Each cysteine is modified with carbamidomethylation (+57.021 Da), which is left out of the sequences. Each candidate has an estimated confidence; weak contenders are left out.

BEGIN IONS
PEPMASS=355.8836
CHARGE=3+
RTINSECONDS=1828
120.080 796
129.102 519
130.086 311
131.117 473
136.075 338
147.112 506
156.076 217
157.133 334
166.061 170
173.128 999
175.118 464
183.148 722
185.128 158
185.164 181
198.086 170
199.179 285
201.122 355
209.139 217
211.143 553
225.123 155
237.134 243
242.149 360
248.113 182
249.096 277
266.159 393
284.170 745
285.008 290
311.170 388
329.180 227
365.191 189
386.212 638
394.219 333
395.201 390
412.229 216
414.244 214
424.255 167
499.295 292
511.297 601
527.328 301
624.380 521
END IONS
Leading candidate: LQSLLVQHK
Estimated confidence: very high
Lower-ranked matches: none in contention
PTMs: none; Theoretical neutral mass: 1064.6342 Da; Precursor error: -4.9 ppm; Explained intensity: 40%; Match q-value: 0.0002; Species: Mus musculus; Order not fixed by the main ion series: L1-Q2
Assigned peaks:
mz,ion
147.112,y1
284.170,y2
412.229,y3
511.297,y4
624.380,y5
242.149,b2
329.180,b3
129.102,y1-H2O
130.086,y1-NH3
266.159,y2-H2O
394.219,y3-H2O
395.201,y3-NH3
225.123,b2-NH3
311.170,b3-H2O
424.255,b4-H2O
365.191,VQH internal

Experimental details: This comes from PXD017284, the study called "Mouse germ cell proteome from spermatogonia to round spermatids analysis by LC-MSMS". The sample originates from Mus musculus. Recorded for this sample: material: male germ cells; fraction: fraction 5. Digest: trypsin. Spectra from Q Exactive HF, fragmentation method HCD.